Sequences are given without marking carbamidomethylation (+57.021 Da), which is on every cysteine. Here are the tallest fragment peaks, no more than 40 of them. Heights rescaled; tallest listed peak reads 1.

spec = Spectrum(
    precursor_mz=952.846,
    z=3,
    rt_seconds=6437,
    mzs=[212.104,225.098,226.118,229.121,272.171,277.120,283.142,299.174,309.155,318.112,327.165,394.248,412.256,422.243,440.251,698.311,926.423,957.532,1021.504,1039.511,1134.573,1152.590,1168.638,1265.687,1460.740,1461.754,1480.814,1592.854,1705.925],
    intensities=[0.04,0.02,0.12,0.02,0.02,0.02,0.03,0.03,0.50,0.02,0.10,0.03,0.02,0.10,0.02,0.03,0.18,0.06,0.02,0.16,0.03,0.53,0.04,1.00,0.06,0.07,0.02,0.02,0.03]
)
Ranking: {"HSVADSTLDILPAGTIPPNPAELLTSAR": 0.90}
Modified residues: none
Monoisotopic mass: 2855.5029 Da
Intensity explained: 94%
Backbone bonds with an ion: 8 of 27
Measured neutral mass: 2855.516 Da
Fragment annotation:
957.532: y9
1168.638: y11
1265.687: y12
225.098: b2
698.311: b7
926.423: b9
1039.511: b10
1152.590: b11
1021.504: b10-H2O
1134.573: b11-H2O
1460.740: b15-H2O
212.104: int PN
226.118: int PAG
229.121: int LD
283.142: int NPA
309.155: int PPN
327.165: int PAGT
422.243: int IPPN
440.251: int PAGTI
1461.754: b15-H2O 13C

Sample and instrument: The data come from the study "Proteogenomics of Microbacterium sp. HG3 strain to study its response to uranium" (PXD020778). Material from Microbacterium sp. was analysed. Experimental condition: strain: HG3. The digest was prepared with trypsin. Instrument used: Q Exactive HF.